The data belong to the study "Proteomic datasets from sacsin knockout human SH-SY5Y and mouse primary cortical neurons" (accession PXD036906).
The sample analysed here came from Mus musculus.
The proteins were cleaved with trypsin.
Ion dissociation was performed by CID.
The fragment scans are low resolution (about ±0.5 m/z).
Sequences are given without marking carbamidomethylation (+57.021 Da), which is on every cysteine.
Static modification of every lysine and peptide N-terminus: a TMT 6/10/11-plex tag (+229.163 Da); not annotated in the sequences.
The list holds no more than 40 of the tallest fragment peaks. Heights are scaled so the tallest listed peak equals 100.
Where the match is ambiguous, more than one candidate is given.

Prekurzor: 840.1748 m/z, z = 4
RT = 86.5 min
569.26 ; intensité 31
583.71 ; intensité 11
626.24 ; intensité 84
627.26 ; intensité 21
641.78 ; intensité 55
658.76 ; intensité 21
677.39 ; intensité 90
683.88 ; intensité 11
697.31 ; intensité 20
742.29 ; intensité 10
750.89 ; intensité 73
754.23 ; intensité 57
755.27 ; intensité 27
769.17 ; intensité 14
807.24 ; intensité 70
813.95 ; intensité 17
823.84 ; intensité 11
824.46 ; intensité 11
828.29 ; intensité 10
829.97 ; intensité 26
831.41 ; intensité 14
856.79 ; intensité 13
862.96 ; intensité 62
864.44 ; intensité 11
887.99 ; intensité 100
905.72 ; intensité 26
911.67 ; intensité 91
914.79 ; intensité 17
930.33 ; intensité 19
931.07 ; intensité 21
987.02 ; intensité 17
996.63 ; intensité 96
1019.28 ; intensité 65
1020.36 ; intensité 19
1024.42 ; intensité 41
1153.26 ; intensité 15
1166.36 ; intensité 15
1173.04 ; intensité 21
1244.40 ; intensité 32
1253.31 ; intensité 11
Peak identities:
569.26: y5
626.24: y6
697.31: y7
754.23: y8
683.88: y14^2
807.24: b12^2
914.79: b14^2
996.63: b15^2
1153.26: b18^2
1253.31: b20^2
742.29: b4-18
864.44: b13^2 or y17-17^2
627.26: y6 M+1
755.27: y8 M+1
Peptide: MDHFEGPPPNYVNTYPTDLSVGAGPAILR
Assignment confidence: fairly confident, 90%
Next best: nothing close
Calculated monoisotopic mass: 3356.6703 Da
Precursor error: -0.0 ppm
Share of listed intensity explained: 35%
Cleavages seen: 9 of 28
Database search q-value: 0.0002
Protein match: DmX-like protein 2 (Dmxl2, Q8BPN8)
Position in protein: 2557-2585
Taxon: Mus musculus
Observed mass: 3356.670 Da
Order not fixed by the main ion series: M1-V12, N13-T14, P16-D18, L19-S20, P25-R29